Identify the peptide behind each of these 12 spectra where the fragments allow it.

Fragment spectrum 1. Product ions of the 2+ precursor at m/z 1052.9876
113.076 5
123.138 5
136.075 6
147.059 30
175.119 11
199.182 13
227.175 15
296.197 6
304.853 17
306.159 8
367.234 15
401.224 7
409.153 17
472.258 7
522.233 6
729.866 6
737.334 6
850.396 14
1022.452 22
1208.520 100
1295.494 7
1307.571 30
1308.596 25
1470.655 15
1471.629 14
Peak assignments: 136.08 immonium Y | 175.12 y1 | 199.18 a2 | 227.18 b2 | 306.16 y2 | 401.22 b3 | 409.15 int(C[+71.0371]AY) | 472.26 b4 | 737.33 y6 | 850.40 y7 | 1022.45 y9 | 1208.52 y11 | 1307.57 y12 | 1470.66 y13
Proposed sequence: LLC[+71.0371]AYYVGEGDISSQEMR
Probability correct: 90%
Species: Bacillus subtilis

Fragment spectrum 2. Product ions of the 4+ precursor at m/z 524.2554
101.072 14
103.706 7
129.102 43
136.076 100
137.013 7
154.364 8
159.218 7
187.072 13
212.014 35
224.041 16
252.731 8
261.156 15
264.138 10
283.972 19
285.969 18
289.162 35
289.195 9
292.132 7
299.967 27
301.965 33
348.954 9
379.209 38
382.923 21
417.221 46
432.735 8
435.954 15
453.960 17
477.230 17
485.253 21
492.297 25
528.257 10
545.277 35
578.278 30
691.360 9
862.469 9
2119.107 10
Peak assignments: 129.10 y1-H2O | 136.08 immonium Y | 261.16 y2 | 477.23 y4 | 485.25 b8²⁺ | 578.28 y5 | 691.36 y6
Proposed sequence: YKPHGVC[+71.0371]LM[+15.9949]TGEITSENK
Probability correct: 90%
Species: Bacillus subtilis

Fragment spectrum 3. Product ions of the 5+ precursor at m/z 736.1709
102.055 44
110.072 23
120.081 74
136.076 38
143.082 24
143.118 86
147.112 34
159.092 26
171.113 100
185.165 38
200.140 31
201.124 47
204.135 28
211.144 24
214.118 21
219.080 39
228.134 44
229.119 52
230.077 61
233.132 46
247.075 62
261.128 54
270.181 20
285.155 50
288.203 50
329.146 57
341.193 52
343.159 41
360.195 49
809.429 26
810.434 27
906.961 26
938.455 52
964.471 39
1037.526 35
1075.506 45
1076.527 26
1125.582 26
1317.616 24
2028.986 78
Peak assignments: 102.06 immonium E | 110.07 immonium H | 136.08 immonium Y | 143.08 b2 | 147.11 y1 | 204.14 y2 | 270.18 int(VVA) | 285.16 int(AVN) | 329.15 int(VND) | 341.19 y3 | 343.16 int(NDL) | 809.43 b8 | 810.43 b8 iso1 | 906.96 y16²⁺ | 938.46 b9 | 964.47 y17²⁺ | 1037.53 b10 | 2028.99 y18
Proposed sequence: AALNNPEVEVVAVNDLTDANM(ox)LAHLLQYDSVHGK
Probability correct: 90%
Modifications: oxidation on M21; Elemental formula: C159H254N44O54S; Monoisotopic mass: 3675.8203 Da; Species: Bacillus subtilis

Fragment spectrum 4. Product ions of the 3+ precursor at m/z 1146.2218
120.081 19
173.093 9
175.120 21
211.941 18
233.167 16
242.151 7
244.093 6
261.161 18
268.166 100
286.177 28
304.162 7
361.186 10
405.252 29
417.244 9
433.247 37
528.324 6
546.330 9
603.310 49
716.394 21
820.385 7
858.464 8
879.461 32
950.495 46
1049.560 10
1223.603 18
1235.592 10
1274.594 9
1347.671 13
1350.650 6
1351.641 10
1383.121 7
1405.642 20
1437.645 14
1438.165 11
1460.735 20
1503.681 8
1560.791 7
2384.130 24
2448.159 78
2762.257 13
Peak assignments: 120.08 immonium F | 173.09 b2 | 175.12 y1 | 233.17 int(LF-CO) | 242.15 int(IQ) | 261.16 int(LF) | 268.17 b3-H2O | 286.18 b3 | 304.16 y2 | 405.25 a4 | 417.24 y3 | 433.25 b4 | 528.32 b5-H2O | 546.33 b5 | 603.31 y5 | 716.39 y6 | 879.46 y7 | 950.50 y8 | 1049.56 y9 | 1223.60 y10 | 1235.59 b22-NH3²⁺ | 1351.64 y11 | 1437.65 y25-NH3²⁺ | 2384.13 y21-CH4SO | 2448.16 y21
Proposed sequence: ATLFIQSEVPAHAQAGWMM[+15.9949]QC[+71.0371]VAYIGELER
Probability correct: 55%
Runners-up: ATLFIQSEVPAHAQAGWM[+15.9949]MQC[+71.0371]VAYIGELER (confidence 35%)
Species: Bacillus subtilis

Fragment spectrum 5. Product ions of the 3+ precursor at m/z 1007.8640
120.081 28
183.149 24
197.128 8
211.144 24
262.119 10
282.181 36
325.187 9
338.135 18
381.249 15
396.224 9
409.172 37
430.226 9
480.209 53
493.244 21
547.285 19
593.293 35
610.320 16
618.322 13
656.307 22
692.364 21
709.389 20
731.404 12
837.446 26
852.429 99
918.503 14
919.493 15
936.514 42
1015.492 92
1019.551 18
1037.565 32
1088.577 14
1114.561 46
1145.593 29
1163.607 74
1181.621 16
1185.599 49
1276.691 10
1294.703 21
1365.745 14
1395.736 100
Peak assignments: 120.08 immonium F | 183.15 int(PL-CO) | 197.13 int(PV) | 211.14 int(PL) | 262.12 int(FN) | 282.18 int(PLA) | 325.19 int(NPL) | 338.14 b3-NH3 | 381.25 int(PLAV) | 396.22 int(NPLA) | 409.17 b4-NH3 | 480.21 b5-NH3 | 493.24 y4 | 610.32 b6 | 656.31 y5 | 692.36 b7-NH3 | 709.39 b7 | 837.45 b8 | 852.43 y7 | 918.50 b9-H2O | 919.49 b9-NH3 | 936.51 b9 | 1015.49 y8 | 1019.55 b10-H2O | 1037.57 b10 | 1114.56 y9 | 1163.61 b12-H2O | 1181.62 b12 | 1185.60 y10 | 1276.69 b13-H2O | 1294.70 b13 | 1365.75 b14 | 1395.74 y12
Proposed sequence: QPEAAIVQVTSGLAFNPLAVYPVYC[+71.0371]ATK
Probability correct: 90%
Species: Bacillus subtilis

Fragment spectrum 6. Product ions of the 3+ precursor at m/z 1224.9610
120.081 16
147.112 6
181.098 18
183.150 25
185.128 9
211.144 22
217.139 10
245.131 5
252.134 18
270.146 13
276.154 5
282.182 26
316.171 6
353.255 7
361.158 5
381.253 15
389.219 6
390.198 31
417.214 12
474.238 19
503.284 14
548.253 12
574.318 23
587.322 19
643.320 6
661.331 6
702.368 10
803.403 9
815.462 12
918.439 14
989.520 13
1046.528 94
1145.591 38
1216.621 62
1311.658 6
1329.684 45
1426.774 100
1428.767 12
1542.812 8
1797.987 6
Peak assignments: 120.08 immonium F | 147.11 y1 | 183.15 int(LP-CO) | 185.13 int(AI) | 211.14 int(LP) | 217.14 a2 | 245.13 b2 | 252.13 int(PTA-H2O) | 270.15 int(PTA) | 276.15 y2 | 282.18 int(PIA) | 316.17 int(MIA) | 390.20 y3 | 417.21 int(PTAF) | 474.24 b5 | 503.28 y4 | 548.25 int(PTAFM) | 574.32 y5 | 587.32 b6 | 702.37 y6 | 803.40 b8 | 815.46 y7 | 989.52 y8 | 1046.53 y9 | 1145.59 y10 | 1216.62 y11 | 1311.66 b13-H2O | 1329.68 b13 | 1426.77 y13
Proposed sequence: LMSAAIDTLGDQLPTAFMIAADPIAVGC[+71.0371]LQALNEK
Probability correct: 90%
Species: Bacillus subtilis

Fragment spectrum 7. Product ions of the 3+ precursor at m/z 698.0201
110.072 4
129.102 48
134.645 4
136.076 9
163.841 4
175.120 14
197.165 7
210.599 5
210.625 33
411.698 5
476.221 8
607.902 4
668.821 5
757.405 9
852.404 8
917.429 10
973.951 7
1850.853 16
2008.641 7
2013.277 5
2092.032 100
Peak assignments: 175.12 y1 | 411.70 y7²⁺ | 476.22 y8²⁺ | 757.41 b7 | 852.40 y15-H2O²⁺ | 917.43 y16-NH3²⁺ | 973.95 y17-NH3²⁺ | 1850.85 y16
Proposed sequence: KIEGITDLRDESDRTGMR
Probability correct: 90%
Modifications: none; Elemental formula: C84H146N28O32S; Monoisotopic mass: 2091.0379 Da; Species: Bacillus subtilis

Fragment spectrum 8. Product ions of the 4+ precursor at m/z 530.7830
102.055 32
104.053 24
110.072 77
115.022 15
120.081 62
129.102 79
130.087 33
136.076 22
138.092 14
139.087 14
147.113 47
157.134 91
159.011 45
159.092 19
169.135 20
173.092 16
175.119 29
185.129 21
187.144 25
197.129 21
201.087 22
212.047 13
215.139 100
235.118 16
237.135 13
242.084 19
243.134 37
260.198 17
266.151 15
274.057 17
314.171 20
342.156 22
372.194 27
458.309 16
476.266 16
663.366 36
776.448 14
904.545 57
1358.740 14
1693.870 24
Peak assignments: 102.06 immonium E | 104.05 immonium M | 110.07 immonium H | 120.08 immonium F | 129.10 y1-H2O | 130.09 y1-NH3 | 147.11 y1 | 215.14 a2 | 243.13 b2 | 260.20 y2 | 314.17 b3 | 342.16 int(GFH) | 1358.74 y11 | 1693.87 y14
Proposed sequence: LEAIMGFHVELTKDEFIK
Probability correct: 90%
Modifications: none; Elemental formula: C98H154N22O28S; Monoisotopic mass: 2119.1024 Da; Species: Bacillus subtilis

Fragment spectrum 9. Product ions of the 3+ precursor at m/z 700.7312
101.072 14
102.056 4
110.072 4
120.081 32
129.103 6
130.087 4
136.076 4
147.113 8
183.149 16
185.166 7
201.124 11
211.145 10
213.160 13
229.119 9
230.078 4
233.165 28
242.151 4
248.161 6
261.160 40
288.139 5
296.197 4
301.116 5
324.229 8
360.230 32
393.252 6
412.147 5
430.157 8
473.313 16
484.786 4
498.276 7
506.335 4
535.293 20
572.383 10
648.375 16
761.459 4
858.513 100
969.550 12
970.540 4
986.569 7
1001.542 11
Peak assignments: 101.07 immonium Q | 102.06 immonium E | 120.08 immonium F | 129.10 y1-H2O | 130.09 y1-NH3 | 147.11 y1 | 183.15 int(PI-CO) | 185.17 int(LV-CO) | 201.12 int(VE-CO) | 211.15 int(PI) | 213.16 int(LV) | 229.12 int(VE) | 230.08 int(ND) | 233.17 a2 | 242.15 int(IQ) | 248.16 y2 | 261.16 b2 | 288.14 int(IC[+71.0371]) | 301.12 int(AND) | 324.23 int(PII) | 360.23 b3 | 430.16 int(EAND) | 473.31 b4 | 484.79 y8-H2O²⁺ | 498.28 int(PIIC[+71.0371]) | 535.29 y4 | 572.38 b5 | 648.38 y5 | 761.46 y6 | 858.51 y7 | 969.55 y8-NH3 | 986.57 y8 | 1001.54 b9
Proposed sequence: FLVLVEANDIQPIIC[+71.0371]ITK
Probability correct: 90%
Species: Bacillus subtilis

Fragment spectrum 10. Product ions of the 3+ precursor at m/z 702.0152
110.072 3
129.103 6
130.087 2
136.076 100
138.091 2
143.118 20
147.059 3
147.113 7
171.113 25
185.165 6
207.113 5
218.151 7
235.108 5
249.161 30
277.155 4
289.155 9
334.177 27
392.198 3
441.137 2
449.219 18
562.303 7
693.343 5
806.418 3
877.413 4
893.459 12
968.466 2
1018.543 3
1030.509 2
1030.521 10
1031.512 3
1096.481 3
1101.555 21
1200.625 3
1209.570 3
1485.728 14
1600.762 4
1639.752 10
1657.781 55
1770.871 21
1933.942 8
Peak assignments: 110.07 immonium H | 129.10 y1-H2O | 130.09 y1-NH3 | 136.08 immonium Y | 143.12 a2 | 147.11 y1 | 171.11 b2 | 207.11 int(AY-CO) | 218.15 y2 | 235.11 int(AY) | 249.16 int(YI-CO) | 277.16 int(YI) | 334.18 b3 | 392.20 y3 | 449.22 y4 | 562.30 y5 | 693.34 y6 | 893.46 y8 | 1030.52 y9 | 1101.56 y10 | 1200.63 y11 | 1485.73 y14 | 1600.76 y15 | 1657.78 y16 | 1770.87 y17 | 1933.94 y18
Proposed sequence: VAYIGDGNNVAHSLMIGC[+71.0371]AK
Probability correct: 90%
Species: Bacillus subtilis

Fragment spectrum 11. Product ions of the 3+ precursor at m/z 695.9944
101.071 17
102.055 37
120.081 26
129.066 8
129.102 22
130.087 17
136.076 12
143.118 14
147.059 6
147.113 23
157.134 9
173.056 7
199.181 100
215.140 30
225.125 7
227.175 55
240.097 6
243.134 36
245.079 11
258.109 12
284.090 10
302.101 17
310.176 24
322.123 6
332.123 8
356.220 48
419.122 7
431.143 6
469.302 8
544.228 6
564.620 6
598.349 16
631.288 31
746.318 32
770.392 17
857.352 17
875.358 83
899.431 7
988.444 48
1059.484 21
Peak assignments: 101.07 immonium Q | 102.06 immonium E | 120.08 immonium F | 129.10 y1-H2O | 130.09 y1-NH3 | 136.08 immonium Y | 147.11 y1 | 173.06 int(GD) | 199.18 a2 | 215.14 int(IE-CO) | 225.13 int(IE-H2O) | 227.18 b2 | 240.10 int(EQ-H2O) | 243.13 int(IE) | 245.08 int(DE) | 258.11 int(EQ) | 302.10 int(EGD) | 310.18 y2 | 322.12 int(C[+71.0371]F) | 356.22 b3 | 419.12 int(EDC[+71.0371]) | 431.14 int(EGDE) | 469.30 b4 | 598.35 b5 | 631.29 y4 | 746.32 y5 | 770.39 b7 | 857.35 y6-H2O | 875.36 y6 | 899.43 b8 | 988.44 y7 | 1059.48 y8
Proposed sequence: LIELEGDEQALEDC[+71.0371]FYK
Probability correct: 90%
Species: Bacillus subtilis

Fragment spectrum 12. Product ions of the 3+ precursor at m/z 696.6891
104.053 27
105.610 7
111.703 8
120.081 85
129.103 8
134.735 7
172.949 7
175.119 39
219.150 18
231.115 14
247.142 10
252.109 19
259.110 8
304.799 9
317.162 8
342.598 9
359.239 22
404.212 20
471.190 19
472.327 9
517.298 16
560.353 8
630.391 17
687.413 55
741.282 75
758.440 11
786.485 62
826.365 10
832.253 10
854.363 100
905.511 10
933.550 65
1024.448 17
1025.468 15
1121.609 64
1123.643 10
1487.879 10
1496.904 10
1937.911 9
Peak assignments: 104.05 immonium M | 120.08 immonium F | 175.12 y1 | 219.15 int(FV-CO) | 247.14 int(FV) | 252.11 b2 | 359.24 y3 | 472.33 y4 | 687.41 y6 | 741.28 b7 | 786.49 y7 | 826.37 a8 | 854.36 b8 | 933.55 y8 | 1121.61 y10
Proposed sequence: NHSDTEGIIGMFVNTLAIR
Probability correct: 99%
Modifications: none; Elemental formula: C90H146N26O29S; Monoisotopic mass: 2087.0470 Da; Species: Bacillus subtilis

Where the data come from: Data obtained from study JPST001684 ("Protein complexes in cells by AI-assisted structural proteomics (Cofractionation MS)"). Sampled organism(s): Bacillus subtilis subsp. subtilis str. 168. Digestion of the proteins employed trypsin. Instrument = Q Exactive.